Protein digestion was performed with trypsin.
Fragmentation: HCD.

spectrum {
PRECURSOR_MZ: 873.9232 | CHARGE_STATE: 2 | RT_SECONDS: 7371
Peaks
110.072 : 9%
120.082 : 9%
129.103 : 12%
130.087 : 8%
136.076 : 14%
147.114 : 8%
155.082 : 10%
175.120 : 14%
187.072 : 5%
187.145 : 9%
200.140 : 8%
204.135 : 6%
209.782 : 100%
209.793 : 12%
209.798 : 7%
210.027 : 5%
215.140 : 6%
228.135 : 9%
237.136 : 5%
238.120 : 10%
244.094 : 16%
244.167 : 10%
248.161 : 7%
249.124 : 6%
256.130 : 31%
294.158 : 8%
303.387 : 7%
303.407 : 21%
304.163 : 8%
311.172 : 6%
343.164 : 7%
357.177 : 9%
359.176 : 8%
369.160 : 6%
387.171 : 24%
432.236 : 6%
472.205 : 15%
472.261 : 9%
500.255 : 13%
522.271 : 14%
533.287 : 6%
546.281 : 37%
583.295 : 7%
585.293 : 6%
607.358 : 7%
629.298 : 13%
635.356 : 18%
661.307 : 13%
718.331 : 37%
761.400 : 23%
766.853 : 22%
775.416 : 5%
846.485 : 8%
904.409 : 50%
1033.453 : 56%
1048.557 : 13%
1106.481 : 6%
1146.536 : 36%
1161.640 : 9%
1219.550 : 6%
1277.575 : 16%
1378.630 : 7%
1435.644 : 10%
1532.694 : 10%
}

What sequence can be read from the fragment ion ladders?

With a charge of 2+, the precursor at m/z 873.9232 amounts to 1745.832 Da as a neutral molecule.

y ladder from the C-terminus, baseline water + proton = 19.018:
y1 175.120: +156.102 = R
y3 432.236: +257.116 = tentatively A + W, or E + Q, order unknown
y4 546.281: +114.045 = N
y5 661.307: +115.026 = maybe D
y6 718.331: +57.024 = G
y7 904.409: +186.078 = W
y8 1033.453: +129.044 = E
y9 1146.536: +113.083 = L/I
y10 1277.575: +131.039 = M
y11 1378.630: +101.055 = T
y12 1435.644: +57.014 = G
y13 1532.694: +97.050 = P
From the last y ion to the intact peptide (MH+): 214.15 = tentatively L/I + T, order unknown

These singly charged ions give only part of the sequence: (214.15 Da)PGTMLEWG(115.026 Da)N(257.116 Da)R. L stands for leucine or isoleucine, which have the same mass.

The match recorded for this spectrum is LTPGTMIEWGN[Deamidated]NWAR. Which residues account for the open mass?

LT accounts for the 214.15 gap (calc. 214.132).
N[Deamidated] accounts for the 115.026 gap (calc. 115.027).
WA accounts for the 257.116 gap (calc. 257.116).
Calculated mass 1745.820 Da; observed 1745.832 Da.

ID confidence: strong
Other possibilities: LTPGTMIEWGNN[Deamidated]WAR - very weak
Matched peaks, assuming the first: 175.12 y1, 187.15 a2, 215.14 b2, 238.12 TPG-H2O internal, 256.13 TPG internal, 357.18 TPGT internal, 387.17 PGTM internal, 432.24 y3, 500.26 PGTMI internal, 546.28 y4, 583.30 b6-H2O, 629.30 PGTMIE internal, 661.31 y5, 718.33 y6, 766.85 y13^2, 904.41 y7, 1033.45 y8, 1146.54 y9, 1277.58 y10, 1378.63 y11, 1435.64 y12, 1532.69 y13